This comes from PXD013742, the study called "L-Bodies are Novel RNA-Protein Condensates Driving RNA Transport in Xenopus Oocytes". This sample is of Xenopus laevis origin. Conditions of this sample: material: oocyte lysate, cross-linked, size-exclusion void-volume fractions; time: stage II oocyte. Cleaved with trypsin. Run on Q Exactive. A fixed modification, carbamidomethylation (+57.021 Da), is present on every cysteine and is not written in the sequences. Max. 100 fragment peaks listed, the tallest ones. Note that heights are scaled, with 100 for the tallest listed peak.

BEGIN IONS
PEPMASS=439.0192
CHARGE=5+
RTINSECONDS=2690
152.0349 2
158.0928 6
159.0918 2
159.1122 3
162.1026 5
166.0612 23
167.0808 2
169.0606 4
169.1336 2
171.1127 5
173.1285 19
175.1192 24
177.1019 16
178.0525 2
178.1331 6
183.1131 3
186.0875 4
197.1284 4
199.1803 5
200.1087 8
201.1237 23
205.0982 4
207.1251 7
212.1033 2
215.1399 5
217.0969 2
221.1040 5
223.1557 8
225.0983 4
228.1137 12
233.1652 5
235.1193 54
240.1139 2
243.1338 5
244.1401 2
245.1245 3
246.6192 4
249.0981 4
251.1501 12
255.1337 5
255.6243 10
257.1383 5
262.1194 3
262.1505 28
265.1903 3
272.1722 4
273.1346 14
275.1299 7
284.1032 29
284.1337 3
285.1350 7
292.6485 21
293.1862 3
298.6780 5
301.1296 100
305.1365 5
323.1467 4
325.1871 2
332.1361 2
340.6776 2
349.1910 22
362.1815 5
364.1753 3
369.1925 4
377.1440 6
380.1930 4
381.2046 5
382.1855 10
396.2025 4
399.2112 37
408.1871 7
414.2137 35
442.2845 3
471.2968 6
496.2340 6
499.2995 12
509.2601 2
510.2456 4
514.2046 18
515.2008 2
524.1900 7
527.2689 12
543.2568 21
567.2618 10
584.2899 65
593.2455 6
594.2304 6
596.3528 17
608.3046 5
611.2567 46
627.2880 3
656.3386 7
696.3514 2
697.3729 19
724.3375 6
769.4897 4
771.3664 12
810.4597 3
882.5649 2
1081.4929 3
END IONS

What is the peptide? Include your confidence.
- YHIELDPHFNDILGQHSR: 99%

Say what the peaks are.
[(158.0928, "y(1)-NH3"), (171.1127, "int LG"), (175.1192, "y(1)"), (186.0875, "int GQ"), (200.1087, "y(3)(2+)"), (207.1251, "int PH-CO"), (215.1399, "int IE-CO"), (223.1557, "int HI-CO"), (225.0983, "int HS"), (235.1193, "int PH"), (243.1338, "int IE"), (244.1401, "y(2)-H2O"), (245.1245, "y(2)-NH3"), (251.1501, "int HI"), (255.1337, "y(4)-H2O(2+)"), (255.6243, "y(4)-NH3(2+)"), (257.1383, "int HF-CO"), (262.1194, "int FN"), (262.1505, "y(2)"), (273.1346, "a(2)"), (284.1337, "y(5)-NH3(2+)"), (285.1350, "int HF"), (292.6485, "y(5)(2+)"), (301.1296, "b(2)"), (323.1467, "int GQH"), (340.6776, "y(6)-NH3(2+)"), (349.1910, "y(6)(2+)"), (362.1815, "int HIE-H2O"), (377.1440, "int FND"), (380.1930, "int HIE"), (382.1855, "y(3)-NH3"), (396.2025, "y(10)(3+)"), (399.2112, "y(3)"), (414.2137, "b(3)"), (496.2340, "int PHFN"), (509.2601, "y(4)-H2O"), (510.2456, "y(4)-NH3"), (514.2046, "int HFND"), (527.2689, "y(4)"), (543.2568, "b(4)"), (567.2618, "y(5)-NH3"), (584.2899, "y(5)"), (611.2567, "int PHFND"), (656.3386, "b(5)"), (697.3729, "y(6)"), (724.3375, "int PHFNDI"), (771.3664, "b(6)"), (810.4597, "y(7)")]

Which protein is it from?
non-specific serine/threonine protein kinase (csnk2a2.S, A0A1L8GF13), residues 262 to 279; it is shared, with other genes numbering 1.

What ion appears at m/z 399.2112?
m/z 399.2112: y(3), the last 3 residues (HSR), charge 1+.